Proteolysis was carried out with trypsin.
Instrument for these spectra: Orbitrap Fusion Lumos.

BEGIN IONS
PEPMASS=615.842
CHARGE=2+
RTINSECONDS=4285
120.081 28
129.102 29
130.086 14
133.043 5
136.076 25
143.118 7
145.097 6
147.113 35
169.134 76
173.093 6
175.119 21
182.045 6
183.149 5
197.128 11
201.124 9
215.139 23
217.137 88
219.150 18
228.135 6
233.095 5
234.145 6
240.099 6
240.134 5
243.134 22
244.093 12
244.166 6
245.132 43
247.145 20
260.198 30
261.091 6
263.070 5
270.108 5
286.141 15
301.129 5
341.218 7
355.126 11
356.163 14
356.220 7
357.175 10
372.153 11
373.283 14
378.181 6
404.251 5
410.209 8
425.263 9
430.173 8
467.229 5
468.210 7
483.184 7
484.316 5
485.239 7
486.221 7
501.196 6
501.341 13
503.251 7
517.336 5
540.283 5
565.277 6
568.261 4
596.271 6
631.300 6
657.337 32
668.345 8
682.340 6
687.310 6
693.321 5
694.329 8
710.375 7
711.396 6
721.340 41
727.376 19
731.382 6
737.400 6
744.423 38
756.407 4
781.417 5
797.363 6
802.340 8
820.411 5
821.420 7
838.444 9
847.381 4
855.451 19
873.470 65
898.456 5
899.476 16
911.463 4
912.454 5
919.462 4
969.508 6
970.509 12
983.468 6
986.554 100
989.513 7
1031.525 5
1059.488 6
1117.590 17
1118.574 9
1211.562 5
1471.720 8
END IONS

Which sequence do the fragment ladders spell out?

A precursor at m/z 615.842 with charge 2+ means a neutral mass of 1229.669 Da.

y ions read from the C-terminal end; the starting point is water plus a proton (19.018):
y1 147.113: +128.095 = K
y2 260.198: +113.085 = L/I
y3 373.283: +113.085 = L/I
y4 501.341: +128.058 = Q
y6 744.423: +243.082 = possibly D + Q, or E + N, or G + W
y7 873.470: +129.047 = E
y8 986.554: +113.084 = L/I
y9 1117.590: +131.036 = M
From the end of the y ladder to the whole peptide (MH+): 113.09 = L/I

Sequence with mass gaps: LMLE{243.082}QLLK. I and L are not distinguished.

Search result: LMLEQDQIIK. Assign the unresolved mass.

Gap 243.082 -> QD (243.086)
The whole peptide comes to 1229.669 Da, against 1229.669 measured.

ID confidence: 99%
Fragment matches:
* 986.554 = y8
* 217.137 = a2
* 873.470 = y7
* 245.132 = b2
* 744.423 = y6
* 147.113 = y1
* 260.198 = y2
* 129.102 = y1-H2O
* 855.451 = y7-H2O
* 1117.590 = y9
* 373.283 = y3
* 130.086 = y1-NH3
* 501.341 = y4
* 372.153 = int QDQ
* 357.175 = int DQI
* 485.239 = int QDQI
* 486.221 = int LEQD
* 501.196 = int EQDQ
* 484.316 = y4-NH3